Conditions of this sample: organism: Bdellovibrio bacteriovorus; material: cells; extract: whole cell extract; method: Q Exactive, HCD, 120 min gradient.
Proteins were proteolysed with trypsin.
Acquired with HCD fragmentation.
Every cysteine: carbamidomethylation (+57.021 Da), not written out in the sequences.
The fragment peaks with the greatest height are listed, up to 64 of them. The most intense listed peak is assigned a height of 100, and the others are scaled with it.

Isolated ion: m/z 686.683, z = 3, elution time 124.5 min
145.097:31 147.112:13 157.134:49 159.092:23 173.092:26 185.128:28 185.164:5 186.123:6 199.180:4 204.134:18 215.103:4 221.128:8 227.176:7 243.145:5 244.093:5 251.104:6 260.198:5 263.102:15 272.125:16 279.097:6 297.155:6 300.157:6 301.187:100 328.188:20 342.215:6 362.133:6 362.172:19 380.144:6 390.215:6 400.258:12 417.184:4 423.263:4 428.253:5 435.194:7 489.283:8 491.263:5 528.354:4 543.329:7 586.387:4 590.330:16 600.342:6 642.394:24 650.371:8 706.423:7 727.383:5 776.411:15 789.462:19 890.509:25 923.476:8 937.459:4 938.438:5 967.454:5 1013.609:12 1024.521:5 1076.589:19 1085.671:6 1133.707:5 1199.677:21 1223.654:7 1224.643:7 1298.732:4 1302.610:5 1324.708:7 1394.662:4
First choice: LADGVDYTFWTFGGKVPGK 0.99
Modifications: none; Chemical formula: C98H140N22O27; Bond coverage: 13 of 18; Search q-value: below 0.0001
Peak assignments: 301.187 -> y3; 157.134 -> a2; 185.128 -> b2; 890.509 -> y9; 642.394 -> y7; 159.092 -> imm(W); 1076.589 -> y10; 789.462 -> y8; 204.134 -> y2; 272.125 -> DGV internal; 147.112 -> y1; 400.258 -> y4; 1223.654 -> y11; 1324.708 -> y12; 279.097 -> DY internal; 342.215 -> GGKV internal; 186.123 -> y2-H2O; 362.133 -> DYT-H2O internal; 390.215 -> FGGK internal; 251.104 -> DY-CO internal; 380.144 -> DYT internal; 300.157 -> b3; 244.093 -> ADG internal; 243.145 -> GGK internal; 937.459 -> y17(2+); 528.354 -> y5; 215.103 -> VD internal